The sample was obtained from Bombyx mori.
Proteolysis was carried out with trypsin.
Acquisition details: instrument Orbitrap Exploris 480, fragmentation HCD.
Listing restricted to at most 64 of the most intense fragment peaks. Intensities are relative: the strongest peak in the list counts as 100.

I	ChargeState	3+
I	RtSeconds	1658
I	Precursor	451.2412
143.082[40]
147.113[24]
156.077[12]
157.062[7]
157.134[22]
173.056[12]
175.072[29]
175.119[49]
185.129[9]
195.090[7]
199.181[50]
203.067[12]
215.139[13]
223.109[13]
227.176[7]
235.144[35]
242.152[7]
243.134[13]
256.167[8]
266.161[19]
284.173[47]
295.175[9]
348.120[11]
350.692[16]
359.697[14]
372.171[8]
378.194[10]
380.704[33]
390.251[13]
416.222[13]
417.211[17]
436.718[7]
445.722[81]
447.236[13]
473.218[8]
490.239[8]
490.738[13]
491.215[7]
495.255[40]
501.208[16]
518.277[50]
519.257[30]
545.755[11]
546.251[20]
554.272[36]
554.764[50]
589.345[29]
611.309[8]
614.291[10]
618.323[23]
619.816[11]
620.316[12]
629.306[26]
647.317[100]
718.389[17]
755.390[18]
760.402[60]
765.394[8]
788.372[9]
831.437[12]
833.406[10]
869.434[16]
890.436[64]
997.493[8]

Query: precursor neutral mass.
(m/z − 1.00728) × 3 = 1350.702 Da.

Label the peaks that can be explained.
175.119 y1
519.257 y4
618.323 y5
755.390 y6
378.194 y6++
869.434 y7
997.493 y8
619.816 y10++
227.176 b2
490.239 y8-H2O++
490.738 y8-NH3++
554.272 y9-H2O++
554.764 y9-NH3++
611.309 y10-NH3++
199.181 a2
620.316 y10++ isotope

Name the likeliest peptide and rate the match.
LLQQNHVESQR 0.99
Another precursor seems to contribute: AAIEAYHK, 2+, precursor 451.74. Ions: b2 143.082, y1 147.113, b3 256.167, y2 284.173, y3 447.236, y4 518.277, y5 647.317, y6 760.402, y7 831.437